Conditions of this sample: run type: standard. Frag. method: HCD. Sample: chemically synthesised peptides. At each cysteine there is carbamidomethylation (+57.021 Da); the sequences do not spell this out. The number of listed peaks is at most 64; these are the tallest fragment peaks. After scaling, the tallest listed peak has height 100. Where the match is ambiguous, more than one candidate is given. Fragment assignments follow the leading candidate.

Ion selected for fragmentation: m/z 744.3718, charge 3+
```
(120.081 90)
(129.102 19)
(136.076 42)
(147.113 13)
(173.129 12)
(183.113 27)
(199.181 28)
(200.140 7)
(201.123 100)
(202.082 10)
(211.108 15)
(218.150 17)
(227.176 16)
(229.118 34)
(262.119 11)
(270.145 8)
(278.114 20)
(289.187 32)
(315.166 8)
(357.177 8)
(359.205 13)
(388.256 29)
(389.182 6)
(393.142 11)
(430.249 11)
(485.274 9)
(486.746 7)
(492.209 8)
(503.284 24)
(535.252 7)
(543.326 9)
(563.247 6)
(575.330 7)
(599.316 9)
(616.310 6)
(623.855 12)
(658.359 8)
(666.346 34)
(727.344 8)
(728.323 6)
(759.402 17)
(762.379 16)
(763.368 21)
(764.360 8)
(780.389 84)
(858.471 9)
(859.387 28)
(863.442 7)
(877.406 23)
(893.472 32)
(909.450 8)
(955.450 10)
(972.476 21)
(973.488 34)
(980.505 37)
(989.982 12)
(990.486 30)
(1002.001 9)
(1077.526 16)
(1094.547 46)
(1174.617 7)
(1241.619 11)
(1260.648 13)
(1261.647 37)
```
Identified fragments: y1 at 147.113 | y2 at 218.150 | y3 at 289.187 | y4 at 388.256 | y5 at 503.284 | y6 at 666.346 | y7 at 780.389 | y8 at 893.472 | y9 at 980.505 | y10 at 1094.547 | y11 at 1241.619 | y15^2 at 863.442 | y17^2 at 1002.001 | b2 at 229.118 | b6 at 763.368 | b7 at 877.406 | b8 at 990.486 | y1-18 at 129.102 | y2-18 at 200.140 | y5-18 at 485.274 | y7-18 at 762.379 | y10-17 at 1077.526 | b2-18 at 211.108 | b5-18 at 616.310 | b7-18 at 859.387 | b8-18 at 972.476 | b8-18^2 at 486.746 | a2 at 201.123 | internal NS at 202.082 | internal FN at 262.119 | internal YN at 278.114 | internal NSL at 315.166 | internal ENL at 357.177 | internal NYD at 393.142 | internal NYDV at 492.209 | internal YNKE at 535.252 | Imm-F at 120.081 | Imm-Y at 136.076
Peptide: EVYNKENLFNSLNYDVAAK (0.99)
Bonds covered: 15 of 18
Precursor neutral mass: 2230.094 Da
Order not shown by the fragments: E1-V2, Y3-N4, K5-E6